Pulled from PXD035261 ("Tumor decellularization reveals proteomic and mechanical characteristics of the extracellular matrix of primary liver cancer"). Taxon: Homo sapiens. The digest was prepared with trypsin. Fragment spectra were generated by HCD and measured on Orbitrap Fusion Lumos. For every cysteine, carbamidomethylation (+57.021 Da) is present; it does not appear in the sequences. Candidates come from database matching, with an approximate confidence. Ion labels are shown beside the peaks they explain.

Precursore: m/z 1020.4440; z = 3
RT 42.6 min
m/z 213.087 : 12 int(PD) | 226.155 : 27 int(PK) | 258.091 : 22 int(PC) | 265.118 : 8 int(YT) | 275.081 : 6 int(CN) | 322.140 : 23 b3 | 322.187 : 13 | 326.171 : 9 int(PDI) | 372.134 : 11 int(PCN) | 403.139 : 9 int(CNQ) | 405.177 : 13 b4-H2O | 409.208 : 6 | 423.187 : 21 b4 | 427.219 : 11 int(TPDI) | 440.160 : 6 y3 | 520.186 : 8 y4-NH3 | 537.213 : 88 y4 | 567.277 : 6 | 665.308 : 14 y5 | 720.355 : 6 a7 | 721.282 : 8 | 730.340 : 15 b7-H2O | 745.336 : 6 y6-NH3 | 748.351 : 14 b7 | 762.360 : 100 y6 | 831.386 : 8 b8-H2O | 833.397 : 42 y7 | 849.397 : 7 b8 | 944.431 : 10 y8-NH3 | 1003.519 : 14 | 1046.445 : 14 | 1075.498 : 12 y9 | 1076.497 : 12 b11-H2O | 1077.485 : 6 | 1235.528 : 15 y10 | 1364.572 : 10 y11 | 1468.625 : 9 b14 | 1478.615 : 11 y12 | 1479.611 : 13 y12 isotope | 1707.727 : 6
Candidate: TGYTPDITGTSCVDLNECNQAPKPCNF
Match confidence: firm
PTMs: only the fixed ones
Elemental formula: C127H195N35O47S3
Bond coverage: 14 of 26
Protein: Fibrillin-1 (FBN1, P35555)
Position in protein: 2431-2457
Measured neutral mass: 3058.310 Da
Peptide ends: one end was not made by the enzyme
Order not fixed by the main ion series: T1-Y3, P5-I7, G9-D14, N19-Q20, C25-F27